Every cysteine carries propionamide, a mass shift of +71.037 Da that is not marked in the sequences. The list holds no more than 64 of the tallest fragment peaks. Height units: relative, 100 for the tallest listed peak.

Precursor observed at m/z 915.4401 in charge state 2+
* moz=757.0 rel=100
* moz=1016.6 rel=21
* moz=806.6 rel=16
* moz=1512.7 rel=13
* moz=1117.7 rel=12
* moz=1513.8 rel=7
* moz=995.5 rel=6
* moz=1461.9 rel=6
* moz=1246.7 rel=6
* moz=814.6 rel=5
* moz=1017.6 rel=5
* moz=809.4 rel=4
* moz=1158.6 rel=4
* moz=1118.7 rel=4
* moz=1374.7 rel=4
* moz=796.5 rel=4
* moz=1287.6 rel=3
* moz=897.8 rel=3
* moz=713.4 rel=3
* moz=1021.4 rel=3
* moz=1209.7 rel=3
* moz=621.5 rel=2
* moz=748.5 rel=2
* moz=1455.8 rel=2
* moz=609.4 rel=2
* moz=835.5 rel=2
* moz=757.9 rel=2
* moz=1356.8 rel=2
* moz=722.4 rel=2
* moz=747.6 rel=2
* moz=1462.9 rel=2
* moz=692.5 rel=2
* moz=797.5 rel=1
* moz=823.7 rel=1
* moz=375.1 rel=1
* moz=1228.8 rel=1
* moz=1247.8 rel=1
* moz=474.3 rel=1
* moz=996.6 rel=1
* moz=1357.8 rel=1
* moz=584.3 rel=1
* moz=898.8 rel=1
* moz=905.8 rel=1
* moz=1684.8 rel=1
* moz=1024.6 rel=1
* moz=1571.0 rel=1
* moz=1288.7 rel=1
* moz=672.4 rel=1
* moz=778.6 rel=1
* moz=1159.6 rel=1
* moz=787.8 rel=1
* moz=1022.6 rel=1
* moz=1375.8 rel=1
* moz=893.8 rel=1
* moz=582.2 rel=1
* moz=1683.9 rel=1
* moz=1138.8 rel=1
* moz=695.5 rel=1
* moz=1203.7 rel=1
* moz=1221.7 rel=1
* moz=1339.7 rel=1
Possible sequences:
#1 AFVPQEYWSIDAEFK | confident, 99%
Modified residues: none
Precursor mass error: -0.8 ppm
Share of listed intensity explained: 58%
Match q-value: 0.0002
Order taken from the database: A1-F2, P4-Q5, S9-I10, D11-K15
Peak annotations: 609.4 = y5, 809.4 = y7, 995.5 = y8, 1158.6 = y9, 1287.6 = y10, 1512.7 = y12, 757.0 = y12++, 806.6 = y13++, 835.5 = b7, 1021.4 = b8, 996.6 = y8 13C, 1022.6 = b8 13C, 1159.6 = y9 13C, 1288.7 = y10 13C, 1513.8 = y12 13C

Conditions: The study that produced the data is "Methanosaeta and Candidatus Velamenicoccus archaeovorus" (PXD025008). Experimental condition: run type: fraction series; organism: Methanosaeta and Candidatus Velamenicoccus archaeovorus (enrichment culture); material: cells; medium: methanogenic medium with limonene as carbon source; extract: 10 000 S pellet (10kS cells); fraction: gel slice 04. Digestion: trypsin. For these measurements the instrument was LTQ Orbitrap Velos and fragmentation was done by CID. The fragment scans are low resolution (about ±0.5 m/z).